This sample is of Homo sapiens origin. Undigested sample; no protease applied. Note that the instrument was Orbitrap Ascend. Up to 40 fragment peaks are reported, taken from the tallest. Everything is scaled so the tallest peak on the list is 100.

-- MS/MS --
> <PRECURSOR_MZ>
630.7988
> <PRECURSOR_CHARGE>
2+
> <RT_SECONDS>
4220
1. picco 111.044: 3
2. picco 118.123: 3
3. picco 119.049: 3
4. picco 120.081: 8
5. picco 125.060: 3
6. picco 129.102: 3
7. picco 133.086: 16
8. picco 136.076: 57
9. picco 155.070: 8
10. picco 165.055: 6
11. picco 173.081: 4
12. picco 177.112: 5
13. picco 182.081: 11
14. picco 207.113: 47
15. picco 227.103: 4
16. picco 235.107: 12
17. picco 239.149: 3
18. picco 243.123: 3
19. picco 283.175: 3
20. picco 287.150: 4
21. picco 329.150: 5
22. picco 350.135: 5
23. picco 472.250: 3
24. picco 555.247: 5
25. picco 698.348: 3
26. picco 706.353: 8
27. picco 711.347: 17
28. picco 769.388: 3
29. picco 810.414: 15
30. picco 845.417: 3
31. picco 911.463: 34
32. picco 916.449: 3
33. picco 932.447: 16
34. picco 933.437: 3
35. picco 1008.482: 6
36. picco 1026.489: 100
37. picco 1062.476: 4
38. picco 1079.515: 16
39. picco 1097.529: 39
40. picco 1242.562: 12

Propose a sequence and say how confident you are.
1) YADTVRPEFY, probability 0.99

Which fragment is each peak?
182.081 y1+ | 329.150 y2+ | 555.247 y4+ | 711.347 y5+ | 810.414 y6+ | 911.463 y7+ | 1026.489 y8+ | 1097.529 y9+ | 235.107 b2+ | 350.135 b3+ | 706.353 b6+ | 932.447 b8+ | 1079.515 b9+ | 1008.482 y8-H2O+ | 207.113 a2+ | 227.103 int PE | 472.250 int DTVR | 120.081 imm(F) | 136.076 imm(Y)